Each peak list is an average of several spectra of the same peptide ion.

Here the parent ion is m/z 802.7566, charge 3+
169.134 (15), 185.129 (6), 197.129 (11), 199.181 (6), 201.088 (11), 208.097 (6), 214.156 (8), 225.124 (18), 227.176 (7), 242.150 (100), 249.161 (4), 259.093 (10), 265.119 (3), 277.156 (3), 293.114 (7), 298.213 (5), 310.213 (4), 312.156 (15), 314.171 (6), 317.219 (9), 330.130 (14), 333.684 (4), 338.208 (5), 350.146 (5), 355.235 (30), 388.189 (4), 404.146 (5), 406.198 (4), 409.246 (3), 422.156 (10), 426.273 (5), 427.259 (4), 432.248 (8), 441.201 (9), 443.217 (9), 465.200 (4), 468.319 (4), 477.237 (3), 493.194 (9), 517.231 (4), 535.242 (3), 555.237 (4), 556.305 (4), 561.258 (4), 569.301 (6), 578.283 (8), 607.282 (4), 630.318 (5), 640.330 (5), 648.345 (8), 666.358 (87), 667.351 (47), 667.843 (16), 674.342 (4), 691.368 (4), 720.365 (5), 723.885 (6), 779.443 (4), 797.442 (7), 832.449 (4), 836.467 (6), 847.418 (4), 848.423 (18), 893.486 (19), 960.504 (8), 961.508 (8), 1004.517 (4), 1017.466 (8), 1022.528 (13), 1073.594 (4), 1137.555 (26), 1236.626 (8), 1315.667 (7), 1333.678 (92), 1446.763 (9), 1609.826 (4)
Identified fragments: 169.13 -> PV-28 internal; 185.13 -> LA internal; 197.13 -> PV internal; 199.18 -> IL-28 internal; 201.09 -> AE internal; 214.16 -> a2; 225.12 -> b2-17; 227.18 -> IL internal; 242.15 -> b2; 249.16 -> YL-28 internal; 259.09 -> EE internal; 265.12 -> EY-28 internal; 277.16 -> YL internal; 293.11 -> EY internal; 298.21 -> ILA internal; 310.21 -> LPV internal; 312.16 -> PVD internal; 314.17 -> LAE internal; 317.22 -> y3; 330.13 -> AEE internal; 333.68 -> y6(2+); 338.21 -> b3-17; 350.15 -> PHD internal; 355.24 -> b3; 388.19 -> EYL-18 internal; 404.15 -> EEY-18 internal; 406.20 -> EYL internal; 422.16 -> EEY internal; 426.27 -> QILA internal; 427.26 -> ILAE internal; 432.25 -> y4; 441.20 -> PVDE internal; 443.22 -> LAEE internal; 468.32 -> b4; 493.19 -> AEEY internal; 535.24 -> EEYL internal; 555.24 -> PVDEGG internal; 569.30 -> y5; 648.35 -> y6-18; 666.36 -> y6; 667.35 -> y6 13C; 723.89 -> y14(2+); 779.44 -> y7; 797.44 -> b7; 836.47 -> y8; 893.49 -> y9; 960.50 -> b8; 961.51 -> b8 13C; 1004.52 -> y10-18; 1022.53 -> y10; 1073.59 -> b9; 1137.56 -> y11; 1236.63 -> y12; 1315.67 -> y13-18; 1333.68 -> y13; 1446.76 -> y14; 1609.83 -> y15
ID: LQILAEEYLPVDEGGIPHDGLK (prob. 0.99)
PTMs: none
Elemental formula: C109H172N26O35
Calculated monoisotopic mass: 2405.2478 Da
Explained intensity: 87%
Cleavages seen: 16 of 21
Residues whose order the peaks leave open: L1-Q2, A5-E7, G20-K22

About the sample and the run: Sample organism: Escherichia coli. Method used for fragmentation: HCD.